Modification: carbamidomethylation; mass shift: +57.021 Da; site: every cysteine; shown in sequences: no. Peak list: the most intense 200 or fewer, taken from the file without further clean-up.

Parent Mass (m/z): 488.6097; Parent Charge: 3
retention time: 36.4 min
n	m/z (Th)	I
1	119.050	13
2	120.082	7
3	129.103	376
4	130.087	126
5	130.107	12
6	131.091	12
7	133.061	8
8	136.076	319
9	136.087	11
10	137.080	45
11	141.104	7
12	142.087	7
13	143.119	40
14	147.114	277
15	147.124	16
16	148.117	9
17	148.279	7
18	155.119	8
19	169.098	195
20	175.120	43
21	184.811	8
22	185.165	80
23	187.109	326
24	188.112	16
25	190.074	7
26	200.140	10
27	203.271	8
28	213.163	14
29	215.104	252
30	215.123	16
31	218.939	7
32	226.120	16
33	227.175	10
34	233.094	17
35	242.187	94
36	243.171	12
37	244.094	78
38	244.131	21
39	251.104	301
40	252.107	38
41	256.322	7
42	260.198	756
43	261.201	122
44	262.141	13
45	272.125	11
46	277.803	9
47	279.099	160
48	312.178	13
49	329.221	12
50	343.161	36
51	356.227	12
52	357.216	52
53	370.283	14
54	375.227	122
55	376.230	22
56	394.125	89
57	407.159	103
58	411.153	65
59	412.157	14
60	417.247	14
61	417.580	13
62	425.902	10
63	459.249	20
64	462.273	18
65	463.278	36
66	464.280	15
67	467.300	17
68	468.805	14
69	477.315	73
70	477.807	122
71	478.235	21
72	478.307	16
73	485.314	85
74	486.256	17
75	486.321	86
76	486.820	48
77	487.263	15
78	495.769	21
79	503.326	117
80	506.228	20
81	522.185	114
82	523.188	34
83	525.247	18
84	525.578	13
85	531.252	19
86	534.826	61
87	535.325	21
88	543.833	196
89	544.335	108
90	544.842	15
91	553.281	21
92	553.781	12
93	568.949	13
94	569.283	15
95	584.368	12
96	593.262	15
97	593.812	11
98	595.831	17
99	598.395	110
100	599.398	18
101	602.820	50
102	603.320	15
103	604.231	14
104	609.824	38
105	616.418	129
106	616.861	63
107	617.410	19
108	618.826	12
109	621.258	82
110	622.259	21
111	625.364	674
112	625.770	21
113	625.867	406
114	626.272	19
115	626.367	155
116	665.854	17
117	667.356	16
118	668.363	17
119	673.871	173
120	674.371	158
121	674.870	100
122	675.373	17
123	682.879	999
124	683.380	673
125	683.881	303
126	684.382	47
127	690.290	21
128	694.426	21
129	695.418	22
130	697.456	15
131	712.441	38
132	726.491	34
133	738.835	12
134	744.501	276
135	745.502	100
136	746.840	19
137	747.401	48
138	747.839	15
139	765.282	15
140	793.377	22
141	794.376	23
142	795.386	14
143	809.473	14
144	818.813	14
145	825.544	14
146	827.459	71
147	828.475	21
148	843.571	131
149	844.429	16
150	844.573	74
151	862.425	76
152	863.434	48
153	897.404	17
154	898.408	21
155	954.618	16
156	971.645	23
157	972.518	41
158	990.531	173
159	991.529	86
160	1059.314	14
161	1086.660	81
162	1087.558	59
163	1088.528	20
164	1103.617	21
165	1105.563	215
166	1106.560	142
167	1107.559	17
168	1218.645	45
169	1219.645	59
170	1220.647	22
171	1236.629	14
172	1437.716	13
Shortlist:
- VDYDQVKIKDLK: 99%
PTMs: none
Formula: C66H110N16O21
Theoretical neutral mass: 1462.8031 Da
Error: +2.8 ppm
Explained intensity: 76%
Source protein: MAP kinase-activated protein kinase 3 (MAPKAPK3, Q16644)
Location: 344-355
Neutral mass: 1462.807 Da
Order not shown by the fragments: K7-I8
Fragment annotation: 129.103 y_1-H2O, 130.087 y_1-NH3, 130.107 y_1-H2O isotope, 131.091 y_1-NH3 isotope, 136.076 immonium Y, 137.080 immonium Y isotope, 147.114 y_1, 148.117 y_1 isotope, 187.109 a_2, 188.112 a_2 isotope, 215.104 b_2, 242.187 y_2-H2O, 243.171 y_2-NH3, 244.094 internal-DQ, 244.131 internal-KD, 251.104 internal-DY-CO, 252.107 internal-DY-CO isotope, 260.198 y_2, 261.201 y_2 isotope, 279.099 internal-DY, 343.161 internal-DQV, 357.216 y_3-H2O, 370.283 internal-KIK, 375.227 y_3, 376.230 y_3 isotope, 394.125 internal-DYD, 407.159 internal-YDQ, 417.247 y_10+++, 417.580 y_10+++ isotope, 477.315 y_8-H2O++, 477.807 y_8-NH3++, 478.307 y_8-NH3++ isotope, 485.314 y_4-H2O, 486.321 y_8++, 486.820 y_8++ isotope, 503.326 y_4, 506.228 internal-YDQV, 522.185 internal-DYDQ, 523.188 internal-DYDQ isotope, 534.826 y_9-H2O++, 535.325 y_9-H2O++ isotope, 543.833 y_9++, 544.335 y_9++ isotope, 544.842 y_9++ 2nd isotope, 593.262 a_5, 593.812 b_10-H2O++, 598.395 y_5-H2O, 599.398 y_5-H2O isotope, 602.820 b_10++, 603.320 b_10++ isotope, 604.231 b_5-NH3, 621.258 b_5, 622.259 b_5 isotope, 625.364 y_10++, 625.867 y_10++ isotope, 626.367 y_10++ 2nd isotope, 673.871 y_11-H2O++, 674.371 y_11-H2O++ isotope, 674.870 y_11-H2O++ 2nd isotope, 675.373 y_11-H2O++ 3rd isotope, 682.879 y_11++, 683.380 y_11++ isotope, 683.881 y_11++ 2nd isotope, 684.382 y_11++ 3rd isotope, 726.491 y_6-H2O, 744.501 y_6, 745.502 y_6 isotope, 843.571 y_7, 844.573 y_7 isotope, 1086.660 y_9

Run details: Sample organism: Homo sapiens. Proteolysis was carried out with trypsin. Ions fragmented via HCD.